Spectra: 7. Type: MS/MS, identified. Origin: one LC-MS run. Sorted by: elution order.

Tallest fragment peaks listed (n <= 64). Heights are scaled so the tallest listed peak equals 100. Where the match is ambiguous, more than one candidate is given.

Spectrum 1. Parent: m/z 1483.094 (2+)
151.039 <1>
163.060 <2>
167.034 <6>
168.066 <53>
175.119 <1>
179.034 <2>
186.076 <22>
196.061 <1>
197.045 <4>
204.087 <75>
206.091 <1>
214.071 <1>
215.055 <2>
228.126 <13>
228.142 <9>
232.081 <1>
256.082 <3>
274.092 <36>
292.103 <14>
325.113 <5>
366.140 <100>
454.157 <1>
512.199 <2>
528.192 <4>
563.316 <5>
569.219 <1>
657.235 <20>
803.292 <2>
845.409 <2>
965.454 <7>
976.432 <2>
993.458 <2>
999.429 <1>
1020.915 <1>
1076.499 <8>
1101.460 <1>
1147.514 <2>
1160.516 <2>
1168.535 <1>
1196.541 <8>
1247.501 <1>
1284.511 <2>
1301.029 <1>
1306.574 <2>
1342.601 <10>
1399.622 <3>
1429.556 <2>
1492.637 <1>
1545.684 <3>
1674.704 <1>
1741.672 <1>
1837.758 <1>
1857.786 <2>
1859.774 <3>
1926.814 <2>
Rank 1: NNSDISSTR with an N-glycan of about 1972 Da, composition not settled (confidence 90%)
Assignments:
151.039 <1> = none
163.060 <2> = none
167.034 <6> = none
168.066 <53> = HexNAc-2H2O
175.119 <1> = y1
179.034 <2> = none
186.076 <22> = HexNAc-H2O
196.061 <1> = none
197.045 <4> = none
204.087 <75> = HexNAc
206.091 <1> = none
214.071 <1> = none
215.055 <2> = none
228.126 <13> = none
228.142 <9> = none
232.081 <1> = none
256.082 <3> = none
274.092 <36> = none
292.103 <14> = none
325.113 <5> = none
366.140 <100> = HexHexNAc
454.157 <1> = none
512.199 <2> = HexHexNAcFuc
528.192 <4> = Hex2HexNAc
563.316 <5> = y5
569.219 <1> = none
657.235 <20> = none
803.292 <2> = none
845.409 <2> = none
965.454 <7> = none
976.432 <2> = none
993.458 <2> = Y0
999.429 <1> = none
1020.915 <1> = none
1076.499 <8> = none
1101.460 <1> = none
1147.514 <2> = none
1160.516 <2> = none
1168.535 <1> = none
1196.541 <8> = Y1
1247.501 <1> = none
1284.511 <2> = none
1301.029 <1> = none
1306.574 <2> = none
1342.601 <10> = Y1+Fuc
1399.622 <3> = Y2
1429.556 <2> = none
1492.637 <1> = none
1545.684 <3> = Y2+Fuc
1674.704 <1> = none
1741.672 <1> = none
1837.758 <1> = none
1857.786 <2> = none
1859.774 <3> = none
1926.814 <2> = none

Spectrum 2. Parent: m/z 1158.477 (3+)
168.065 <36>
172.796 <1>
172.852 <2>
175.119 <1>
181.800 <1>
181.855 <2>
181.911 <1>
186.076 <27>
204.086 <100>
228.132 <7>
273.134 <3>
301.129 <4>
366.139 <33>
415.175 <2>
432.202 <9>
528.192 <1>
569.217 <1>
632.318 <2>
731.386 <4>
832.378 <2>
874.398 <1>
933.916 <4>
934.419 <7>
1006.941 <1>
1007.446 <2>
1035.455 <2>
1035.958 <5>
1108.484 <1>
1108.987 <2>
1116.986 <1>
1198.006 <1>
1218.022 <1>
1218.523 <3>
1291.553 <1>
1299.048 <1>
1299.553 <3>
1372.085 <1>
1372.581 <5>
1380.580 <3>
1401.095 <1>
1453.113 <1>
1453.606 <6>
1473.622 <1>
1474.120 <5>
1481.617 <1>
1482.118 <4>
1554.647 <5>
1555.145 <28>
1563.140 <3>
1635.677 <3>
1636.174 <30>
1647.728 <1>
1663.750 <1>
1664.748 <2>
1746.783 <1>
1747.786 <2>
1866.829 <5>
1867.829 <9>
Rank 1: HYTN[+1809.6661]SSQDVTVPC[+57.0215]R (confidence 90%)
Theoretical neutral mass: 3472.4081 Da
Assignments:
168.065 <36> = HexNAc-2H2O
172.796 <1> = none
172.852 <2> = none
175.119 <1> = y1
181.800 <1> = none
181.855 <2> = none
181.911 <1> = none
186.076 <27> = HexNAc-H2O
204.086 <100> = HexNAc
228.132 <7> = none
273.134 <3> = a2
301.129 <4> = b2
366.139 <33> = HexHexNAc
415.175 <2> = y3-NH3
432.202 <9> = y3
528.192 <1> = Hex2HexNAc
569.217 <1> = none
632.318 <2> = y5
731.386 <4> = y6
832.378 <2> = Y0 2+
874.398 <1> = none
933.916 <4> = Y1 2+
934.419 <7> = Y1 2+ M+1
1006.941 <1> = Y1+Fuc 2+
1007.446 <2> = Y1+Fuc 2+ M+1
1035.455 <2> = Y2 2+
1035.958 <5> = Y2 2+ M+1
1108.484 <1> = Y2+Fuc 2+
1108.987 <2> = Y2+Fuc 2+ M+1
1116.986 <1> = none
1198.006 <1> = none
1218.022 <1> = none
1218.523 <3> = none
1291.553 <1> = none
1299.048 <1> = none
1299.553 <3> = none
1372.085 <1> = none
1372.581 <5> = none
1380.580 <3> = none
1401.095 <1> = none
1453.113 <1> = none
1453.606 <6> = none
1473.622 <1> = none
1474.120 <5> = none
1481.617 <1> = none
1482.118 <4> = none
1554.647 <5> = none
1555.145 <28> = none
1563.140 <3> = none
1635.677 <3> = none
1636.174 <30> = none
1647.728 <1> = none
1663.750 <1> = Y0
1664.748 <2> = Y0 M+1
1746.783 <1> = none
1747.786 <2> = none
1866.829 <5> = Y1
1867.829 <9> = Y1 M+1

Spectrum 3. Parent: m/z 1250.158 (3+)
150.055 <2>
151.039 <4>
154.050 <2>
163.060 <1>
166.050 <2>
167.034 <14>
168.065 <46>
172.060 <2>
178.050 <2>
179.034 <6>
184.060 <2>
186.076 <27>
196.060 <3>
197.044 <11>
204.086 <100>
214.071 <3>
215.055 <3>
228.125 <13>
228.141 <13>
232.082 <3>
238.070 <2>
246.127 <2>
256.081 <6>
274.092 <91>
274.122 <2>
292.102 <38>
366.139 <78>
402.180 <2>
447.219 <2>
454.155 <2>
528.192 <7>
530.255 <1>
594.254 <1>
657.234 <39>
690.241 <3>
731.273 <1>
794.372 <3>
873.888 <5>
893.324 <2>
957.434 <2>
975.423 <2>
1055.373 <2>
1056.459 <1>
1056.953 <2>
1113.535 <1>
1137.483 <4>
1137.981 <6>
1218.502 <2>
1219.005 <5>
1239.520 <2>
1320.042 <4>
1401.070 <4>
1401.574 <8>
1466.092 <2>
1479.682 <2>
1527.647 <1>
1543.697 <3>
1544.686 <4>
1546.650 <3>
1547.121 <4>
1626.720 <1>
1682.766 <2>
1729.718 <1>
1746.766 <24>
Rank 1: C[+57.0215]IQAN[+2204.7724]YSLM[+15.9949]ENGK (confidence 90%)
Theoretical neutral mass: 3747.4531 Da
Assignments:
150.055 <2> = none
151.039 <4> = none
154.050 <2> = none
163.060 <1> = none
166.050 <2> = none
167.034 <14> = none
168.065 <46> = HexNAc-2H2O
172.060 <2> = none
178.050 <2> = none
179.034 <6> = none
184.060 <2> = none
186.076 <27> = HexNAc-H2O
196.060 <3> = none
197.044 <11> = none
204.086 <100> = HexNAc
214.071 <3> = none
215.055 <3> = none
228.125 <13> = none
228.141 <13> = none
232.082 <3> = none
238.070 <2> = none
246.127 <2> = a2
256.081 <6> = none
274.092 <91> = NeuAc-H2O
274.122 <2> = b2
292.102 <38> = NeuAc
366.139 <78> = HexHexNAc
402.180 <2> = b3
447.219 <2> = y4
454.155 <2> = none
528.192 <7> = Hex2HexNAc
530.255 <1> = y5-CH4SO
594.254 <1> = y5
657.234 <39> = HexHexNAcNeuAc
690.241 <3> = none
731.273 <1> = none
794.372 <3> = y7
873.888 <5> = Y1 2+
893.324 <2> = none
957.434 <2> = y8
975.423 <2> = Y2 2+
1055.373 <2> = none
1056.459 <1> = Y3 2+
1056.953 <2> = Y3 2+ M+1
1113.535 <1> = none
1137.483 <4> = Y4 2+
1137.981 <6> = Y4 2+ M+1
1218.502 <2> = Y5 2+
1219.005 <5> = Y5 2+ M+1
1239.520 <2> = none
1320.042 <4> = none
1401.070 <4> = none
1401.574 <8> = none
1466.092 <2> = none
1479.682 <2> = none
1527.647 <1> = none
1543.697 <3> = Y0
1544.686 <4> = none
1546.650 <3> = none
1547.121 <4> = none
1626.720 <1> = none
1682.766 <2> = none
1729.718 <1> = none
1746.766 <24> = Y1

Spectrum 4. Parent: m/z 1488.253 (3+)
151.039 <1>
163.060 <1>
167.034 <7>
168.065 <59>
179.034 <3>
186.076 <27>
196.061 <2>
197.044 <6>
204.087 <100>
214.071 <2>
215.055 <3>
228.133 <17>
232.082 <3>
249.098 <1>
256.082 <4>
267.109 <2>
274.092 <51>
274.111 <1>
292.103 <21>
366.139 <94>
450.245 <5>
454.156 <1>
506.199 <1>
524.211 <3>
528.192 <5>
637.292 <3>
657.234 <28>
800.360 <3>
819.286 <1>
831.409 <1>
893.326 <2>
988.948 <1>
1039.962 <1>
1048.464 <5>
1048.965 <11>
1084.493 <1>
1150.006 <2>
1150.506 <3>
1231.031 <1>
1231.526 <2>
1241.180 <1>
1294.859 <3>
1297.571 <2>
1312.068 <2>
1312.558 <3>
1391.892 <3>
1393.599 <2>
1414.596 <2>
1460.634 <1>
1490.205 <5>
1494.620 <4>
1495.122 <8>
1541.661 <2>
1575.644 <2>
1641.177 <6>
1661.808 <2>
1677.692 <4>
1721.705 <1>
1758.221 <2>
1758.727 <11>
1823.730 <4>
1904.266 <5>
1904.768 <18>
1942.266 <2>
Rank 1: EHEGAIYPDN[+2569.9046]TTDFQR (confidence 90%)
Theoretical neutral mass: 4461.7383 Da
Assignments:
151.039 <1> = none
163.060 <1> = none
167.034 <7> = none
168.065 <59> = HexNAc-2H2O
179.034 <3> = none
186.076 <27> = HexNAc-H2O
196.061 <2> = none
197.044 <6> = none
204.087 <100> = HexNAc
214.071 <2> = none
215.055 <3> = none
228.133 <17> = none
232.082 <3> = none
249.098 <1> = b2-H2O
256.082 <4> = none
267.109 <2> = b2
274.092 <51> = NeuAc-H2O
274.111 <1> = none
292.103 <21> = NeuAc
366.139 <94> = HexHexNAc
450.245 <5> = y3
454.156 <1> = none
506.199 <1> = b5-H2O
524.211 <3> = b5
528.192 <5> = Hex2HexNAc
637.292 <3> = b6
657.234 <28> = HexHexNAcNeuAc
800.360 <3> = b7
819.286 <1> = none
831.409 <1> = none
893.326 <2> = none
988.948 <1> = none
1039.962 <1> = none
1048.464 <5> = Y1 2+
1048.965 <11> = Y1 2+ M+1
1084.493 <1> = none
1150.006 <2> = Y2 2+
1150.506 <3> = Y2 2+ M+1
1231.031 <1> = Y3 2+
1231.526 <2> = Y3 2+ M+1
1241.180 <1> = none
1294.859 <3> = none
1297.571 <2> = none
1312.068 <2> = Y4 2+
1312.558 <3> = Y4 2+ M+1
1391.892 <3> = none
1393.599 <2> = none
1414.596 <2> = none
1460.634 <1> = none
1490.205 <5> = none
1494.620 <4> = none
1495.122 <8> = none
1541.661 <2> = none
1575.644 <2> = none
1641.177 <6> = none
1661.808 <2> = none
1677.692 <4> = none
1721.705 <1> = none
1758.221 <2> = none
1758.727 <11> = none
1823.730 <4> = none
1904.266 <5> = none
1904.768 <18> = none
1942.266 <2> = none

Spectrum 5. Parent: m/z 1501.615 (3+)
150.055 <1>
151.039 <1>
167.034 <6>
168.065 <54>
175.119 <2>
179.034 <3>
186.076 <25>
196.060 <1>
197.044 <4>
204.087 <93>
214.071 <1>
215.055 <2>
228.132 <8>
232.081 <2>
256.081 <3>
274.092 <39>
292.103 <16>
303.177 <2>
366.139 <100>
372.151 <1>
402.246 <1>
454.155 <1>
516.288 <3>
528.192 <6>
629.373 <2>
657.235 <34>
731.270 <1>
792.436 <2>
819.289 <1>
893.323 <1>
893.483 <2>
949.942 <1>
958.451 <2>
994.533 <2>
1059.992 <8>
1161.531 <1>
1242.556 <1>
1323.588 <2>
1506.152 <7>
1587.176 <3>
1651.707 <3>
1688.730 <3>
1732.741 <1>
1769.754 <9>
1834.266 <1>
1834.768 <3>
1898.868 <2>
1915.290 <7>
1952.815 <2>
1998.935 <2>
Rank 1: QDQC[+57.0215]IYNTTYLNVQR with an N-glycan of about 2587 Da, composition not settled (confidence 90%)
Assignments:
150.055 <1> = none
151.039 <1> = none
167.034 <6> = none
168.065 <54> = HexNAc-2H2O
175.119 <2> = y1
179.034 <3> = none
186.076 <25> = HexNAc-H2O
196.060 <1> = none
197.044 <4> = none
204.087 <93> = HexNAc
214.071 <1> = none
215.055 <2> = none
228.132 <8> = int LN
232.081 <2> = none
256.081 <3> = none
274.092 <39> = NeuAc-H2O
292.103 <16> = NeuAc
303.177 <2> = y2
366.139 <100> = HexHexNAc
372.151 <1> = b3
402.246 <1> = y3
454.155 <1> = none
516.288 <3> = y4
528.192 <6> = Hex2HexNAc
629.373 <2> = y5
657.235 <34> = HexHexNAcNeuAc
731.270 <1> = none
792.436 <2> = y6
819.289 <1> = none
893.323 <1> = none
893.483 <2> = y7
949.942 <1> = none
958.451 <2> = Y0 2+
994.533 <2> = y8
1059.992 <8> = Y1 2+
1161.531 <1> = Y2 2+
1242.556 <1> = Y3 2+
1323.588 <2> = Y4 2+
1506.152 <7> = none
1587.176 <3> = none
1651.707 <3> = none
1688.730 <3> = none
1732.741 <1> = none
1769.754 <9> = none
1834.266 <1> = none
1834.768 <3> = none
1898.868 <2> = none
1915.290 <7> = none
1952.815 <2> = none
1998.935 <2> = none

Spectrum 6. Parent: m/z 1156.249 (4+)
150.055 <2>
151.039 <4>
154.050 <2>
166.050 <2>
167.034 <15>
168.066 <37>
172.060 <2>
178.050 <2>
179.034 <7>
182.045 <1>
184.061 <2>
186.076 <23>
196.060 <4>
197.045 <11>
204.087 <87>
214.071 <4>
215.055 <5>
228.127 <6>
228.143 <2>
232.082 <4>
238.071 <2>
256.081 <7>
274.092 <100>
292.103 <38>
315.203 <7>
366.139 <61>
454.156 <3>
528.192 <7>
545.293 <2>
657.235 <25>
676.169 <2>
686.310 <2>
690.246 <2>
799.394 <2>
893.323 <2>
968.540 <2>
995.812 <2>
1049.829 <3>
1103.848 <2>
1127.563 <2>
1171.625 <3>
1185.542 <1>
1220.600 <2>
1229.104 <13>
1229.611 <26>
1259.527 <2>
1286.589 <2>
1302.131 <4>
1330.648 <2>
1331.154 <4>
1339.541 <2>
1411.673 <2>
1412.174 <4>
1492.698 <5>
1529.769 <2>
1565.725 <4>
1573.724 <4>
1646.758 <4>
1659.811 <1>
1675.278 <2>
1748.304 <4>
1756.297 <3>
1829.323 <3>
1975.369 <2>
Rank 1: ADGTVNQIEGEATPVNLTEPAK with an N-glycan of about 2368 Da, composition not settled (confidence 90%)
Assignments:
150.055 <2> = none
151.039 <4> = none
154.050 <2> = none
166.050 <2> = none
167.034 <15> = none
168.066 <37> = HexNAc-2H2O
172.060 <2> = none
178.050 <2> = none
179.034 <7> = none
182.045 <1> = none
184.061 <2> = none
186.076 <23> = HexNAc-H2O
196.060 <4> = none
197.045 <11> = none
204.087 <87> = HexNAc
214.071 <4> = none
215.055 <5> = none
228.127 <6> = none
228.143 <2> = none
232.082 <4> = none
238.071 <2> = none
256.081 <7> = none
274.092 <100> = NeuAc-H2O
292.103 <38> = NeuAc
315.203 <7> = y3
366.139 <61> = HexHexNAc
454.156 <3> = none
528.192 <7> = Hex2HexNAc
545.293 <2> = y5
657.235 <25> = HexHexNAcNeuAc
676.169 <2> = none
686.310 <2> = b7
690.246 <2> = none
799.394 <2> = b8
893.323 <2> = none
968.540 <2> = y9
995.812 <2> = none
1049.829 <3> = none
1103.848 <2> = none
1127.563 <2> = Y0 2+
1171.625 <3> = none
1185.542 <1> = b12
1220.600 <2> = none
1229.104 <13> = Y1 2+
1229.611 <26> = Y1 2+ M+1
1259.527 <2> = none
1286.589 <2> = b13
1302.131 <4> = Y1+Fuc 2+
1330.648 <2> = Y2 2+
1331.154 <4> = Y2 2+ M+1
1339.541 <2> = none
1411.673 <2> = Y3 2+
1412.174 <4> = Y3 2+ M+1
1492.698 <5> = Y4 2+
1529.769 <2> = none
1565.725 <4> = none
1573.724 <4> = Y5 2+
1646.758 <4> = none
1659.811 <1> = none
1675.278 <2> = none
1748.304 <4> = none
1756.297 <3> = none
1829.323 <3> = none
1975.369 <2> = none

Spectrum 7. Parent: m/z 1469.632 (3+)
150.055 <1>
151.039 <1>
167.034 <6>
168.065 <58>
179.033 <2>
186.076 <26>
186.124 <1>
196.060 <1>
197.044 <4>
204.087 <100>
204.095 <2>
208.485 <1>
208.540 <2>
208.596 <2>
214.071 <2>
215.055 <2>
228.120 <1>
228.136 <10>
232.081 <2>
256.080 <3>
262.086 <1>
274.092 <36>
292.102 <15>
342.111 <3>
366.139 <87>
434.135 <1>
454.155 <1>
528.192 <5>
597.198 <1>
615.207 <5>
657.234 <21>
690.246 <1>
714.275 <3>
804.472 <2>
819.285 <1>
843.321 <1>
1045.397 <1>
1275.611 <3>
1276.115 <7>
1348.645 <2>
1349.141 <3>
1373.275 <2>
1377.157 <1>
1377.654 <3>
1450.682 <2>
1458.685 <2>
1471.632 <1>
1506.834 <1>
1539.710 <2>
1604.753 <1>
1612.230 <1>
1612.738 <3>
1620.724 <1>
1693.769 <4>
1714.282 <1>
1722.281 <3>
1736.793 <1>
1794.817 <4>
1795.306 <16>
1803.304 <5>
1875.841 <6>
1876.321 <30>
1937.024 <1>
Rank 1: LAGKPTHVN[+2059.7349]VSVVMAEVDGTC[+57.0215]Y (confidence 90%)
Theoretical neutral mass: 4405.8697 Da
Assignments:
150.055 <1> = none
151.039 <1> = none
167.034 <6> = none
168.065 <58> = HexNAc-2H2O
179.033 <2> = none
186.076 <26> = HexNAc-H2O
186.124 <1> = int GK
196.060 <1> = none
197.044 <4> = none
204.087 <100> = HexNAc
204.095 <2> = none
208.485 <1> = none
208.540 <2> = none
208.596 <2> = none
214.071 <2> = none
215.055 <2> = none
228.120 <1> = none
228.136 <10> = none
232.081 <2> = none
256.080 <3> = none
262.086 <1> = int TC[+57.0215]
274.092 <36> = NeuAc-H2O
292.102 <15> = NeuAc
342.111 <3> = y2
366.139 <87> = HexHexNAc
434.135 <1> = int DGTC[+57.0215]
454.155 <1> = none
528.192 <5> = Hex2HexNAc
597.198 <1> = y5-H2O
615.207 <5> = y5
657.234 <21> = HexHexNAcNeuAc
690.246 <1> = none
714.275 <3> = y6
804.472 <2> = b8
819.285 <1> = none
843.321 <1> = y7
1045.397 <1> = y9
1275.611 <3> = Y1 2+
1276.115 <7> = Y1 2+ M+1
1348.645 <2> = Y1+Fuc 2+
1349.141 <3> = Y1+Fuc 2+ M+1
1373.275 <2> = none
1377.157 <1> = Y2 2+
1377.654 <3> = Y2 2+ M+1
1450.682 <2> = none
1458.685 <2> = none
1471.632 <1> = none
1506.834 <1> = none
1539.710 <2> = none
1604.753 <1> = none
1612.230 <1> = none
1612.738 <3> = none
1620.724 <1> = none
1693.769 <4> = none
1714.282 <1> = none
1722.281 <3> = none
1736.793 <1> = none
1794.817 <4> = none
1795.306 <16> = none
1803.304 <5> = none
1875.841 <6> = none
1876.321 <30> = none
1937.024 <1> = none

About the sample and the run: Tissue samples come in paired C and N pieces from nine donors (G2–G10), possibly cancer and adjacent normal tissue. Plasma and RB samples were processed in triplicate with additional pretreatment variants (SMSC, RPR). Sample conditions: material: serum. Digestion enzyme: trypsin. The technique used to fragment the peptides was HCD.